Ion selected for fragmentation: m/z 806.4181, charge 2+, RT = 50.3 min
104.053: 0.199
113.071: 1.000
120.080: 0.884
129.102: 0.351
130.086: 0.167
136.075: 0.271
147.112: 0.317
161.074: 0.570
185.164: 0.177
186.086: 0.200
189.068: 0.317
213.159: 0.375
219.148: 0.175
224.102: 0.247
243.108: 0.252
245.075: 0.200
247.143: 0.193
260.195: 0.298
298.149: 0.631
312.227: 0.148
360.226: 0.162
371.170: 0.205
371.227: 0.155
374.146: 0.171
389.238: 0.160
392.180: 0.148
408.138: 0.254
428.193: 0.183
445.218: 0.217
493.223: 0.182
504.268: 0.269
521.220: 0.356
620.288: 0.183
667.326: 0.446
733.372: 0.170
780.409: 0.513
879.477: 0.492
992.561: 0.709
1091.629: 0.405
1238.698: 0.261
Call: GMGGAFVLVLYDEIK, more likely than not, 70%; or GMGGAFVLVLYDELK, less likely, 30%
Mass alone cannot separate the I and L versions.
Peak labels for the first candidate: 104.053 (imm. M), 120.080 (imm. F), 129.102 (y1-H2O), 130.086 (y1-NH3), 136.075 (imm. Y), 147.112 (y1), 161.074 (a2), 185.164 (internal VL-CO), 186.086 (internal GGA), 189.068 (b2), 213.159 (internal VL), 219.148 (internal FV-CO), 245.075 (internal DE), 247.143 (internal FV), 260.195 (y2), 312.227 (internal VLV), 360.226 (internal FVL), 371.227 (y3-H2O), 374.146 (b5), 389.238 (y3), 392.180 (internal LYD), 408.138 (internal YDE), 493.223 (a6), 504.268 (y4), 521.220 (b6), 620.288 (b7), 667.326 (y5), 733.372 (b8), 780.409 (y6), 879.477 (y7), 992.561 (y8), 1091.629 (y9), 1238.698 (y10)

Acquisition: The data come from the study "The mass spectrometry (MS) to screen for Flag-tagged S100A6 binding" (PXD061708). Source organism: Homo sapiens. HEK-293T lysates (NP-40 buffer) immunoprecipitated with anti-Flag and protein A/G magnetic beads; eluate run on 15% SDS-PAGE, Coomassie-stained band excised, in-gel digested, LC-MS/MS on Q Exactive. Conditions of this sample: strain: HEK-293T; material: cell lysate; treatment: anti-Flag pull-down of Flag-S100A6; genotype: overexpression of Flag-S100A6; extract: anti-Flag immunoprecipitate, SDS-PAGE gel band. The proteins had been digested by trypsin. Instrument and fragmentation method: Q Exactive, HCD.